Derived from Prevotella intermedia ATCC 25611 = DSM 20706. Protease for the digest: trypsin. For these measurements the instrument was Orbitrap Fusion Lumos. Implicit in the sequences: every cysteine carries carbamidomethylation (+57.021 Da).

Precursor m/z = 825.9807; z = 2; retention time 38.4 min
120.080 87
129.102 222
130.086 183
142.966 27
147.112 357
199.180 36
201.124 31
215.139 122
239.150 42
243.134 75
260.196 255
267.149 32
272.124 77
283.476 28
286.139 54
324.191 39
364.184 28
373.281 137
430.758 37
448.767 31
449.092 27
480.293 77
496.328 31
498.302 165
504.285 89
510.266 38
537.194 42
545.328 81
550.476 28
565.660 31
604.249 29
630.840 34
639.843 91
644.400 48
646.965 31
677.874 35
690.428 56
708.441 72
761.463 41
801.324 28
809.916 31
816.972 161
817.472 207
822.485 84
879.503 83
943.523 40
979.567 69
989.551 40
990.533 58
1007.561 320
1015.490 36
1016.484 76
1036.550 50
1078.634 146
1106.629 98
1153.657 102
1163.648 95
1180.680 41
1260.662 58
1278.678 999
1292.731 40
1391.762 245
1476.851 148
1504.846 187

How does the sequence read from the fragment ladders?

Precursor: m/z 825.9807; charge: 2+; neutral mass: 1649.947 Da.

y series, C-terminal end first, starting from the mass of water plus a proton (19.018):
y1 147.112: +128.094 = K
y2 260.196: +113.084 = L/I
y3 373.281: +113.085 = L/I
y5 545.328: +172.047 = a gap that could be D + G
y6 644.400: +99.072 = V
y ion 943.523: +299.123 = a gap, left open
y ion 1153.657: +210.134 = a gap that could be L/I + P
Gap from the last y ion to MH+: 497.30 = a gap, left open

The b series is read from the N-terminus and starts from a proton (1.007):
b2 243.134: +242.127 = a gap that could be E + L/I, or K + N
b4 498.302: +255.168 = a gap that could be R + V
b6 708.441: +210.139 = a gap that could be L/I + P
b7 822.485: +114.044 = N
b8 879.503: +57.018 = G
b9 1007.561: +128.058 = Q
b10 1106.629: +99.068 = V
b11 1163.648: +57.019 = G
b12 1278.678: +115.030 = D
b13 1391.762: +113.084 = L/I
b14 1504.846: +113.084 = L/I
Subtracting water and the last b ion from MH+: 128.10 = K

Together the steps give [242.127][255.168][210.139]NGQVGDLLK, with each open stretch written as its mass. Mass does not tell L from I, so L stands for either.

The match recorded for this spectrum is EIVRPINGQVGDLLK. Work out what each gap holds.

EI weighs 242.127, for the gap of 242.127.
VR weighs 255.170, for the gap of 255.168.
PI weighs 210.137, for the gap of 210.139.
The whole peptide comes to 1649.946 Da, against 1649.947 measured.

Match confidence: 0.99
Fragment assignments: b(12)+ at 1278.678; y(1)+ at 147.112; b(9)+ at 1007.561; y(2)+ at 260.196; b(13)+ at 1391.762; y(1)-H2O+ at 129.102; parent-NH3++ at 817.472; b(14)+ at 1504.846; y(1)-NH3+ at 130.086; b(4)+ at 498.302; parent-H2O++ at 816.972; a(14)+ at 1476.851; a(10)+ at 1078.634; y(3)+ at 373.281; a(2)+ at 215.139; y(11)+ at 1153.657; b(10)+ at 1106.629; b(11)+ at 1163.648; b(12)++ at 639.843; b(9)++ at 504.285; b(7)+ at 822.485; b(8)+ at 879.503; y(5)+ at 545.328; internal-VGD at 272.124; b(4)-H2O+ at 480.293; b(2)+ at 243.134; b(6)+ at 708.441; a(9)+ at 979.567; b(12)-H2O+ at 1260.662; b(9)-NH3+ at 990.533; b(6)-H2O+ at 690.428; internal-GDL at 286.139; y(6)+ at 644.400; y(14)++ at 761.463; y(12)-NH3+ at 1292.731; y(9)+ at 943.523; b(9)-H2O+ at 989.551; b(3)-H2O+ at 324.191; internal-PINGQ at 510.266; b(12)-H2O++ at 630.840